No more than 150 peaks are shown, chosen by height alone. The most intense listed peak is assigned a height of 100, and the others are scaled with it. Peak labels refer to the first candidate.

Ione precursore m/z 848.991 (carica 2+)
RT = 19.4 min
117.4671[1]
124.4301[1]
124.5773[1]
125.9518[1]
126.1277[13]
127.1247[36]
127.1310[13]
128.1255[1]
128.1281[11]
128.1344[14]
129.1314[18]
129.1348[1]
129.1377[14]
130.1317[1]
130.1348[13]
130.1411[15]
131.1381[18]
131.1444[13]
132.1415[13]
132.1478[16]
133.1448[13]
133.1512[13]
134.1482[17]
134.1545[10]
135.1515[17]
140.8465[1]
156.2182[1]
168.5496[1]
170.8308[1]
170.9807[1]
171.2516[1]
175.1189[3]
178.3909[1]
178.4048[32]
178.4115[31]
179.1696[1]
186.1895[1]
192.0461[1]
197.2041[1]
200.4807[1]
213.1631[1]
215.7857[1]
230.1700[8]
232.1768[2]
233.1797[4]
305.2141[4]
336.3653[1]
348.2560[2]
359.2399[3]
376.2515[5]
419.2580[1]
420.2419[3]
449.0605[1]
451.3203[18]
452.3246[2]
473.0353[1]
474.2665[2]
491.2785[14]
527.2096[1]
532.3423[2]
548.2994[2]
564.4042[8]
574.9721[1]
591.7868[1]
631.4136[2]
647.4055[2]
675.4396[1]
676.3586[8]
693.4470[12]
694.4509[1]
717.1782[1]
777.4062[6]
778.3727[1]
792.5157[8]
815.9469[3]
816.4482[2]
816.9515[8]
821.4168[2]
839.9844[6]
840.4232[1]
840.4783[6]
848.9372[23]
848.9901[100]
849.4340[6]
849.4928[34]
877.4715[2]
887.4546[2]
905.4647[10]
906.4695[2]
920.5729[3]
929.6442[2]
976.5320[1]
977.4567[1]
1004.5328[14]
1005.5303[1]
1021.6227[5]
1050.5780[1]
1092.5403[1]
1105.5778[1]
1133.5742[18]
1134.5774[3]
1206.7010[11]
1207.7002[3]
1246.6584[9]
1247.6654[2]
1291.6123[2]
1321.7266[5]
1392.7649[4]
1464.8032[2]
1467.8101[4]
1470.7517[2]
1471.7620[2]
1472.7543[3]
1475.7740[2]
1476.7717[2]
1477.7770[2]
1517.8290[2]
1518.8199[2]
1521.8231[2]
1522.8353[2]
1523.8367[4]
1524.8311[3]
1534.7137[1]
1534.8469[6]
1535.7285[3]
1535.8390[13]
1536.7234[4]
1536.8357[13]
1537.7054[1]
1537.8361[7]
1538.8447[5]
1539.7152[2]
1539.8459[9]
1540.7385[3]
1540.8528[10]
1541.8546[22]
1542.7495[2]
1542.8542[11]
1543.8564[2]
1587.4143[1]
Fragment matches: 126.1277 reporter, 127.1247 reporter, 127.1310 reporter, 128.1255 reporter, 128.1281 reporter, 128.1344 reporter, 129.1314 reporter, 129.1348 reporter, 129.1377 reporter, 130.1317 reporter, 130.1348 reporter, 130.1411 reporter, 131.1381 reporter, 131.1444 reporter, 132.1415 reporter, 132.1478 reporter, 133.1448 reporter, 133.1512 reporter, 134.1482 reporter, 134.1545 reporter, 135.1515 reporter, 305.2141 cleaved tag, 348.2560 a1+, 376.2515 b1+, 451.3203 y1+, 452.3246 y1+ iso1, 491.2785 b2+, 548.2994 b3+, 564.4042 y2+, 675.4396 y3-H2O+, 676.3586 b4+, 693.4470 y3+, 694.4509 y3+ iso1, 777.4062 b5+, 792.5157 y4+, 839.9844 prec-H2O++, 848.9901 prec++, 849.4928 prec++ iso1, 877.4715 a6+, 887.4546 b6-H2O+, 905.4647 b6+, 906.4695 b6+ iso1, 920.5729 y5+, 976.5320 a7+, 1004.5328 b7+, 1005.5303 b7+ iso1, 1021.6227 y6+, 1105.5778 a8+, 1133.5742 b8+, 1134.5774 b8+ iso1, 1206.7010 y8+, 1207.7002 y8+ iso1, 1246.6584 b9+, 1247.6654 b9+ iso1, 1321.7266 y9+
Putative IDs:
* (tmtpro)-ADGQTQVEIK(tmtpro), 0.99
Mods: a TMTpro tag on the N-terminus and a TMTpro tag on K10
Formula: C61[13C]14H127N15[15N]4O24
Intensity explained: 65%
Cleavages seen: 9 of 9
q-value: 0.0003
From protein: Stress-70 protein, mitochondrial (HSPA9, P38646)
Position in protein: 476-485
Protein's organism: Homo sapiens
Peptide ends: one end was not made by the enzyme
Residues the ladder does not order: none

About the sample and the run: The biological source of the sample is Homo sapiens. The sample was digested using trypsin. Spectra were acquired by HCD fragmentation; the instrument was Orbitrap Fusion Lumos.